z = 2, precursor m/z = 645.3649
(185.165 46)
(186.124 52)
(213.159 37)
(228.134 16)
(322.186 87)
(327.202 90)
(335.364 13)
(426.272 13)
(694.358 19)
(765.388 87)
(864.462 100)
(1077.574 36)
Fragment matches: 185.165 -> a2, 213.159 -> b2, 228.134 -> internal-LN, 322.186 -> y2, 327.202 -> b3, 426.272 -> b4, 694.358 -> y6, 765.388 -> y7, 864.462 -> y8, 1077.574 -> y10
Sequences that fit:
1) VLNVVAVASDFR [0.99]
Formula: C58H96N16O17
Mass error: +1.0 ppm
Backbone bonds with an ion: 6 of 11
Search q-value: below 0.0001
Protein: Phosphoribosylamine--glycine ligase (purD, A0A4Y4B4H3)
Neutral mass: 1288.715 Da
Order not shown by the fragments: V1-L2, V7-D10, F11-R12

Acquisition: The sample comes from Microbacterium sp. Sample details: strain: Viu2A. The proteins had been digested by trypsin. The instrument in this experiment was Q Exactive HF.